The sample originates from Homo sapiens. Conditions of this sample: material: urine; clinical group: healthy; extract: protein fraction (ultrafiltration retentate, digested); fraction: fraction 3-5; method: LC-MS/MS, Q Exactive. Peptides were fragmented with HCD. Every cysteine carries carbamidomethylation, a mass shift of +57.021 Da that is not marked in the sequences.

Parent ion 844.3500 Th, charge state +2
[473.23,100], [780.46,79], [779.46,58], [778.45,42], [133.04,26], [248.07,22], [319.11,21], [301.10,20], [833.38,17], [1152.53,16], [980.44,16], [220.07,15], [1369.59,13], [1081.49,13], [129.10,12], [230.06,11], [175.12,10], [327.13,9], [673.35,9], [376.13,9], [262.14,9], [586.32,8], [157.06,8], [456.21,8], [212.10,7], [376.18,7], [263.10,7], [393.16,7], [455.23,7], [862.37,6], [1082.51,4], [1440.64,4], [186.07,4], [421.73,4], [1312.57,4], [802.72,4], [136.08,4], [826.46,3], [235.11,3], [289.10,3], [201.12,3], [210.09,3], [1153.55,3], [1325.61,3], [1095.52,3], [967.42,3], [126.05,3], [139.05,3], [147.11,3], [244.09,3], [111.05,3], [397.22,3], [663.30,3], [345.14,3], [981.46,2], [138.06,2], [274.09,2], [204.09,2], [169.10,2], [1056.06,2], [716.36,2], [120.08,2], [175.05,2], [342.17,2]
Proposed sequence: CSAGCATFCSLPNDK, 99%
Modifications: only the fixed ones
Elemental formula: C67H106N20O25S3
Precursor mass error: +3.2 ppm
Share of listed intensity explained: 57%
Source protein: WAP four-disulfide core domain protein 2 (WFDC2, Q14508)
Position in protein: 62-76
Order taken from the database: C1-S2
Explained peaks:
473.23,y4
133.04,a1
248.07,b2
319.11,b3
301.10,b3-H2O
833.38,y7
1152.53,y10
980.44,y8
220.07,a2
1369.59,y12
1081.49,y9
129.10,y1-H2O
230.06,b2-H2O
327.13,internal-PND
673.35,y6
376.13,b4
262.14,y2
586.32,y5
456.21,y4-NH3
212.10,internal-PN
376.18,y3
455.23,y4-H2O
1440.64,y13
1312.57,y11
289.10,internal-AGC
201.12,internal-SL
147.11,y1
120.08,imm(F)